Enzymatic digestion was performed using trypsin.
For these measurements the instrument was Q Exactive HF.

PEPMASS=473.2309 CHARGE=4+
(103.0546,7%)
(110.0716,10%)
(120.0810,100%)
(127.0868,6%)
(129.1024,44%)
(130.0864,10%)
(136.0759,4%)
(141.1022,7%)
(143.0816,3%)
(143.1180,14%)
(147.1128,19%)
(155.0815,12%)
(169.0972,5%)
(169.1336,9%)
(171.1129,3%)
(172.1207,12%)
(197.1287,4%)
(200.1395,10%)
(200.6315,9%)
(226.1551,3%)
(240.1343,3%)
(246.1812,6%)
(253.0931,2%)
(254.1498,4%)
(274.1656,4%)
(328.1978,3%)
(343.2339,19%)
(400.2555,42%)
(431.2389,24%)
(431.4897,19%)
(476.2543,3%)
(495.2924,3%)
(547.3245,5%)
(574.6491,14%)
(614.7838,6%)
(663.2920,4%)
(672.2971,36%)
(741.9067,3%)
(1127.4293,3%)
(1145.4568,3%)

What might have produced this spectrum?
1. AKQDGFDHLTDDFGPVK [confident, 99%]

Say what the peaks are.
147.1128	y1 +K
246.1812	y2 +V
343.2339	y3 +P
172.1207	y3++
400.2555	y4 +G
200.6315	y4++
547.3245	y5 +F
274.1656	y5++
200.1395	b2 +AK
328.1978	b3 +Q
614.7838	b11++
672.2971	b12++ +D
129.1024	y1-H2O
130.0864	y1-NH3
663.2920	b12-H2O++
127.0868	int GP-CO
155.0815	int GP
169.1336	int PV-CO
197.1287	int PV
253.0931	int DH
254.1498	int GPV
110.0716	immonium H
120.0810	immonium F

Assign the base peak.
The signal at m/z 120.0810 is annotated immonium F: the immonium ion of phenylalanine.